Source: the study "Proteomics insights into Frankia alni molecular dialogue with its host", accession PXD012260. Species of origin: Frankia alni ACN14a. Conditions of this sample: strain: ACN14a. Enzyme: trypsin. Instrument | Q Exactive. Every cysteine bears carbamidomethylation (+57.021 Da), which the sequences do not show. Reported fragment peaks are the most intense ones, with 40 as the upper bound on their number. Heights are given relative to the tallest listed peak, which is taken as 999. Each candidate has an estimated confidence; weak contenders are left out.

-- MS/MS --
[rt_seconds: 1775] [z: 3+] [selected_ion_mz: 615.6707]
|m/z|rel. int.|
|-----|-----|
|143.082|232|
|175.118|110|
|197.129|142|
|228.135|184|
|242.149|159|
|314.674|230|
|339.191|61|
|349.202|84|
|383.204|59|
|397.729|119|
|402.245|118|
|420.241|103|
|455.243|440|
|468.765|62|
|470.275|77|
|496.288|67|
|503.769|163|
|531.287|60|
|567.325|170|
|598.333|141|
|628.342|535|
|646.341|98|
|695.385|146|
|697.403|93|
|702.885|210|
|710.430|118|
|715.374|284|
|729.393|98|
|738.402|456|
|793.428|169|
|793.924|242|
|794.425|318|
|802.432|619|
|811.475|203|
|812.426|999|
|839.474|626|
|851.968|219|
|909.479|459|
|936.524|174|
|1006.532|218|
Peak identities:
175.118,y(1) +R
402.245,y(3) +QV
531.287,y(4) +E
628.342,y(5) +P
314.674,y(5)++
715.374,y(6) +S
812.426,y(7) +P
909.479,y(8) +P
455.243,y(8)++
1006.532,y(9) +P
503.769,y(9)++
646.341,y(11)++ +RE
702.885,y(12)++ +L
738.402,y(13)++ +A
802.432,y(14)++ +Q
851.968,y(15)++ +V
143.082,b(2) +AA
242.149,b(3) +V
710.430,b(7)
839.474,b(8) +E
420.241,b(8)++
936.524,b(9) +P
468.765,b(9)++
729.393,y(13)-H2O++
793.428,y(14)-H2O++
793.924,y(14)-NH3++
811.475,a(8)
228.135,int. VQ
383.204,int. REP
470.275,int. ALRE
496.288,int. LREP
794.425,y(14)-NH3++ isotope
ID: AAVQALREPPPSPEQVR
Confidence: near certain, 99%
Mods: none
Formula: C80H133N25O25
Calculated monoisotopic mass: 1843.9904 Da
Precursor error: -0.1 ppm
Cleavages seen: 14 of 16
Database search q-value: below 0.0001
Observed mass: 1843.990 Da